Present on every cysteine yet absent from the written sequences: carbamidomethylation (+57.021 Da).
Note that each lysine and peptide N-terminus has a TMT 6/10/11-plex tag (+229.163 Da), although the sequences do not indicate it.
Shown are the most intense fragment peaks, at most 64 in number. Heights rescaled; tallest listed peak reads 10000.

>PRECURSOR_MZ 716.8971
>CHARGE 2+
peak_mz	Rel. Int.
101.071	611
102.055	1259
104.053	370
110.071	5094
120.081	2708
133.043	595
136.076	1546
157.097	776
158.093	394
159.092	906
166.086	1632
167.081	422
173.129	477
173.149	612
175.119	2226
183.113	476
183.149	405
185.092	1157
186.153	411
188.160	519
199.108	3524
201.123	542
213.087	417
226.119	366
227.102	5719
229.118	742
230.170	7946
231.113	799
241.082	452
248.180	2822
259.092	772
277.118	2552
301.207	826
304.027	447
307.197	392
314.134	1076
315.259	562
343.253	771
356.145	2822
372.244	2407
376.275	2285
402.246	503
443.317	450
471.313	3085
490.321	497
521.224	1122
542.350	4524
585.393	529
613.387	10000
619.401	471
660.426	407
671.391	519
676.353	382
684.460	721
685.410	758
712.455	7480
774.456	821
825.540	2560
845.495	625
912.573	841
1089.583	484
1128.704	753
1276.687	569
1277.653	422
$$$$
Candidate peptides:
1. AAVAAVLSPEEF - 99%
Formula: C63[13C]4H106N13[15N]O20
Calculated monoisotopic mass: 1431.7812 Da
Precursor error: -1.1 ppm
Matched intensity: 69%
Backbone bonds with an ion: 9 of 11
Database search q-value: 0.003
Source protein: BPI fold-containing family B member 1 (BPIFB1, Q8TDL5)
Protein positions: 291-302
Measured neutral mass: 1431.780 Da
Residues the ladder does not order: P9-E11
Peak labels: 166.086 y_1, 521.224 y_4, 301.207 b_1, 372.244 b_2, 471.313 b_3, 542.350 b_4, 613.387 b_5, 712.455 b_6, 825.540 b_7, 912.573 b_8, 277.118 y_2-H2O, 443.317 a_3, 585.393 a_5, 684.460 a_6, 157.097 SP-CO internal, 167.081 SP-H2O internal, 173.129 LS-CO internal, 183.113 LS-H2O internal, 185.092 SP internal, 199.108 PE-CO internal, 201.123 LS internal, 227.102 PE internal, 241.082 EE-H2O internal, 259.092 EE internal, 314.134 SPE internal, 356.145 PEE internal, 102.055 Imm-E, 120.081 Imm-F, 230.170 tag ion

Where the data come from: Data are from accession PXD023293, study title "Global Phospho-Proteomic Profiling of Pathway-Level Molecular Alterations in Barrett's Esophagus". The biological source of the sample is Homo sapiens. Pilot study mapping proteome and phosphoproteome changes in Barrett's esophagus lesions versus paired adjacent normal squamous tissue and biopsies from non-Barrett's patients. Two cohorts of ten biopsies each (discovery, deeply fractionated; validation, shallow) were TMT-multiplexed, with phosphopeptide enrichment. The sample: material: esophageal biopsy; multiplexed: Barrett's esophagus, paired adjacent normal and non-Barrett's control biopsies. The proteins had been digested by trypsin. Acquisition was done on Q Exactive HF-X. These are deconvoluted peaks, so an ion of higher charge, the precursor included, can appear at its 1+ m/z.